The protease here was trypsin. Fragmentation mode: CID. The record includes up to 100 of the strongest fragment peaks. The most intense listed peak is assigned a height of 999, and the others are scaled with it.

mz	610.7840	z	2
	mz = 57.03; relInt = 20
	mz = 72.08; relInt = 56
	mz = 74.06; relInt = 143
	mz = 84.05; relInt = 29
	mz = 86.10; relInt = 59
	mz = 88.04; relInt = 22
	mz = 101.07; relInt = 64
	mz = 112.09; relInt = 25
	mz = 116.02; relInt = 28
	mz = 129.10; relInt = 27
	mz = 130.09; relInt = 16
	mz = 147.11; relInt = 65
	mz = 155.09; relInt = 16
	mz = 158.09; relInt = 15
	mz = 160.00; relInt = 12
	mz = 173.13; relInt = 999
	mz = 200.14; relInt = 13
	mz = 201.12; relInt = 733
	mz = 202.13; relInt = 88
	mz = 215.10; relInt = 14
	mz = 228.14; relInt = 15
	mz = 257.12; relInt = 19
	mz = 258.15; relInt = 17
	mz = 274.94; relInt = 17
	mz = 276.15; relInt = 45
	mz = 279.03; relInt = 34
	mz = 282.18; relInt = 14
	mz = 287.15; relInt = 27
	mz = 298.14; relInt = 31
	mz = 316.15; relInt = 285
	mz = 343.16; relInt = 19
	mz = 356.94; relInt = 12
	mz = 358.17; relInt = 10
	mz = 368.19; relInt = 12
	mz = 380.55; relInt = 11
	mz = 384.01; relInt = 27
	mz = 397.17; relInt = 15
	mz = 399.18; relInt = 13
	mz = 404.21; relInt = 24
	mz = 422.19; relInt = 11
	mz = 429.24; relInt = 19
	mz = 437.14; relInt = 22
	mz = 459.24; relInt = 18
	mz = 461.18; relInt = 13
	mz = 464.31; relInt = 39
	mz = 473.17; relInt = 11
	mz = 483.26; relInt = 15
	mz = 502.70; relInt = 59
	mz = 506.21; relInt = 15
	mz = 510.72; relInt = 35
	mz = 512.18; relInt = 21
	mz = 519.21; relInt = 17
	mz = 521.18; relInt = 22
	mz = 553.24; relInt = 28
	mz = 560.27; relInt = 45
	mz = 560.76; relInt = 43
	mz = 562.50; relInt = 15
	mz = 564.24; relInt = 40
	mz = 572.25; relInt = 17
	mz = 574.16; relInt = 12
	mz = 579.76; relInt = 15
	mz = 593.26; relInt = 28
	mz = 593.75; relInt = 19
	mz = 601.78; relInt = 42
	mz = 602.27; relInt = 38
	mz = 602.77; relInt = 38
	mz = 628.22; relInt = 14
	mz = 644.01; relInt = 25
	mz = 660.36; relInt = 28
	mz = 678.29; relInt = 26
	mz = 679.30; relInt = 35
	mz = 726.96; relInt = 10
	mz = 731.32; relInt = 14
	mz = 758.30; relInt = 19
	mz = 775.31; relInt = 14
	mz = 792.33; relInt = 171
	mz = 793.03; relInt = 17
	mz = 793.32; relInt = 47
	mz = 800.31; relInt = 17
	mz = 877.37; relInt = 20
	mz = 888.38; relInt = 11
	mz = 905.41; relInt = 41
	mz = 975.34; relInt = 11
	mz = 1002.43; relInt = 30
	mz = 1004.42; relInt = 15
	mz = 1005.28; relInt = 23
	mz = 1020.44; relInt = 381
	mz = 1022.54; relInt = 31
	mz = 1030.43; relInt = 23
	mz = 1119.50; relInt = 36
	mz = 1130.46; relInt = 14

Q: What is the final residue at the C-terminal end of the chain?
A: K, lysine.

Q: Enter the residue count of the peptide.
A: The peptide is 10 residues long.

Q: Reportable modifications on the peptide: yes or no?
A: Yes, it bears carbamidomethylation on C7.

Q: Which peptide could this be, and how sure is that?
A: TVDLNNC(cam)QEK (confidence 99%)

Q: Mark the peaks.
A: 173.13 [a2], 201.12 [b2], 1020.44 [y8], 316.15 [b3], 792.33 [y6], 74.06 [a1], 147.11 [y1], 101.07 [Imm-Q], 86.10 [Imm-L/I], 72.08 [Imm-V], 276.15 [y2], 560.27 [y9(2+)], 601.78 [precursor-18(2+)], 905.41 [y7], 564.24 [y4], 602.77 [precursor-17(2+)+i], 602.27 [precursor-17(2+)], 1119.50 [y9], 510.72 [y8(2+)], 298.14 [b3-18], 1002.43 [y8-18], 129.10 [y1-18], 678.29 [y5], 404.21 [y3], 88.04 [Imm-D], 429.24 [b4], 258.15 [y2-18], 800.31 [b7-17], 130.09 [y1-17], 228.14 [LN internal], 775.31 [y6-17], 215.10 [VD internal], 200.14 [LN-28 internal], 888.38 [y7-17]